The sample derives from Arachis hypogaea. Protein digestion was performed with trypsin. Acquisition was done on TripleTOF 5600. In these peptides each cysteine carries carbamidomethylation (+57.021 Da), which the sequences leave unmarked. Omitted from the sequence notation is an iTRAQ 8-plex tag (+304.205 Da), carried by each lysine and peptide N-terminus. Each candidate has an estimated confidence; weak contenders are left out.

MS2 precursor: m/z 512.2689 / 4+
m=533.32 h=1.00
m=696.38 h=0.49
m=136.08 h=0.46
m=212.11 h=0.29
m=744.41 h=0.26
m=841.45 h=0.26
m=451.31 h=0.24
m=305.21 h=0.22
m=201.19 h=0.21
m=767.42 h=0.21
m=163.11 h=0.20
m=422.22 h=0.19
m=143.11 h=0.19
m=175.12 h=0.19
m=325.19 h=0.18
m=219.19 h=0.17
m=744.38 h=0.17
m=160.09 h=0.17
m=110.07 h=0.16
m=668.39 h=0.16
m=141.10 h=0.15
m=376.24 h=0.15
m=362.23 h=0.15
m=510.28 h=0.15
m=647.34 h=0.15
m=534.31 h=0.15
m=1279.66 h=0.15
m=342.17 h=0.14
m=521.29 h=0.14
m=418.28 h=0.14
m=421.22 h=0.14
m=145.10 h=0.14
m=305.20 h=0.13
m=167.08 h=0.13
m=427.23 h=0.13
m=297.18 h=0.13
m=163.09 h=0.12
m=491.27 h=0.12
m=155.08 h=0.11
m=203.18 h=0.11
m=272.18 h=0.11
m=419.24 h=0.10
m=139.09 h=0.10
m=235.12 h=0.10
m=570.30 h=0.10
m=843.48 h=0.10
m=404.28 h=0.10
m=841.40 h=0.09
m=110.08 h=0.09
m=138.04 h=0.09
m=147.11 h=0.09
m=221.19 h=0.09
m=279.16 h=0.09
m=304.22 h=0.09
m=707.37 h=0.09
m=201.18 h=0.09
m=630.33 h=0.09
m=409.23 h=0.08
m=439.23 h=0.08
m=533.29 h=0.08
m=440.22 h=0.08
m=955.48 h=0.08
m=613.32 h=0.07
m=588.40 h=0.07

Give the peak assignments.
272.18 (y2); 409.23 (y3); 510.28 (y4); 647.34 (y5); 744.38 (y6); 841.45 (y7); 421.22 (y7^2); 955.48 (y8); 1279.66 (y12); 427.23 (y12^3); 533.32 (b2); 696.38 (b3); 767.42 (b4); 668.39 (a3); 325.19 (internal LNP); 342.17 (internal GGLN); 110.07 (immonium H); 136.08 (immonium Y); 305.21 (tag ion)

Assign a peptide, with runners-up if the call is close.
1) IDYAPGGLNPPHTHPR (99%)